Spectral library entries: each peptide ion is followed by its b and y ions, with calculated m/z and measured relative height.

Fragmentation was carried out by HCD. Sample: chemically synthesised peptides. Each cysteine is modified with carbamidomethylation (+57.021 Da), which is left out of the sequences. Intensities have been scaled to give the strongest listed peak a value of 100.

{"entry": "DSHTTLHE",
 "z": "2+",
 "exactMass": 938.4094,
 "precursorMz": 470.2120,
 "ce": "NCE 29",
 "x": [148.060, 285.119, 340.125, 369.182, 396.685, 398.203, 412.698, 441.173, 499.251, 542.221, 600.299, 655.305, 737.358],
 "height": [14, 78, 21, 100, 40, 10, 32, 15, 16, 19, 71, 24, 15],
 "label": ["y1", "y2", "b3", "y6^2", "b7^2", "y3", "y7^2", "b4", "y4", "b5", "y5", "b6", "y6"]}

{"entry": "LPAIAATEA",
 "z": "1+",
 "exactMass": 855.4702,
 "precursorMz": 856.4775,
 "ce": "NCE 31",
 "x": [211.144, 219.098, 282.181, 320.145, 391.182, 395.265, 462.219, 466.302, 537.340, 575.304, 638.387, 743.393, 767.430],
 "height": [16, 2, 100, 5, 2, 29, 2, 31, 22, 3, 7, 4, 6],
 "label": ["b2", "y2", "b3", "y3", "y4", "b4", "y5", "b5", "b6", "y6", "b7", "y8", "b8"]}

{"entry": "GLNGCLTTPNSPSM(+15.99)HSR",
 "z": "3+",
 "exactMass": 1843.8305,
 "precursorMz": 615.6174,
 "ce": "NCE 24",
 "x": [171.113, 262.151, 285.156, 342.177, 365.669, 399.210, 409.185, 502.208, 514.733, 565.256, 672.322, 716.340, 730.330, 752.338, 780.848, 817.362, 837.870, 931.405, 1028.458, 1129.505, 1230.553],
 "height": [32, 2, 17, 12, 10, 2, 5, 10, 93, 49, 93, 2, 20, 44, 100, 10, 93, 2, 24, 5, 2],
 "label": ["b2", "y2", "b3", "b4", "y6^2", "y3", "y7^2", "b5", "y9^2", "y10^2", "y12^2", "b7", "y6", "y13^2", "y14^2", "y7", "y15^2", "y8", "y9", "y10", "y11"]}

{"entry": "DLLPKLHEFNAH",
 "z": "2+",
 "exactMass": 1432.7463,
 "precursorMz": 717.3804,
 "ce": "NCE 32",
 "x": [156.077, 227.114, 229.118, 341.157, 342.202, 377.667, 434.209, 439.255, 488.225, 498.257, 546.783, 603.325, 604.327, 617.268, 659.867, 680.434, 754.327, 817.493, 867.411, 946.536, 995.506, 1092.558, 1205.643, 1207.647, 1278.684],
 "height": [80, 13, 55, 6, 8, 2, 3, 1, 11, 7, 100, 16, 3, 11, 3, 4, 24, 2, 19, 2, 6, 49, 2, 2, 7],
 "label": ["y1", "y2", "b2", "y3", "b3", "y6^2", "y7^2", "b4", "y4", "y8^2", "y9^2", "y10^2", "b10^2", "y5", "y11^2", "b6", "y6", "b7", "y7", "b8", "y8", "y9", "y10", "b10", "b11"]}

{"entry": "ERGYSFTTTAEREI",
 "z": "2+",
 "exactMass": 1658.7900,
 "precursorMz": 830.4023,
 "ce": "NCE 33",
 "x": [286.151, 417.246, 617.325, 700.334, 718.373, 740.336, 764.855, 765.881, 819.421, 841.384, 920.468, 942.432, 1043.479, 1067.537, 1114.516, 1154.569, 1243.559, 1317.632, 1374.654],
 "height": [20, 31, 6, 44, 13, 8, 46, 100, 17, 10, 28, 8, 9, 22, 13, 31, 25, 7, 33],
 "label": ["b2", "y3", "y5", "b12^2", "y6", "b6", "b13^2", "y13^2", "y7", "b7", "y8", "b8", "b9", "y9", "b10", "y10", "b11", "y11", "y12"]}

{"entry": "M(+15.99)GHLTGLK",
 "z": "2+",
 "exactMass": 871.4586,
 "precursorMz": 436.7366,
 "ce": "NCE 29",
 "x": [147.113, 205.064, 260.197, 317.218, 334.708, 342.123, 363.219, 418.266, 455.207, 531.350, 556.255, 613.276, 668.409, 725.430, 726.360],
 "height": [100, 11, 9, 14, 80, 24, 29, 50, 13, 54, 8, 40, 27, 32, 22],
 "label": ["y1", "b2", "y2", "y3", "y6^2", "b3", "y7^2", "y4", "b4", "y5", "b5", "b6", "y6", "y7", "b7"]}

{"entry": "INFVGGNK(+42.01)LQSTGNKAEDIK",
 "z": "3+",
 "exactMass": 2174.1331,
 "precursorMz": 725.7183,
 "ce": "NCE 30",
 "x": [147.113, 228.134, 260.197, 375.203, 474.271, 504.266, 575.304, 595.804, 652.346, 703.398, 737.399, 794.420, 822.931, 851.442, 874.463, 900.966, 974.510, 975.511, 1031.532, 1062.543, 1190.601, 1303.685],
 "height": [11, 79, 34, 39, 2, 4, 8, 1, 5, 3, 6, 4, 13, 100, 9, 41, 30, 18, 9, 17, 13, 9],
 "label": ["y1", "b2", "y2", "b3", "b4", "y4", "y5", "y11^2", "y12^2", "y6", "y13^2", "y14^2", "y15^2", "y16^2", "y8", "b17^2", "y18^2", "y9", "y19^2", "y10", "y11", "y12"]}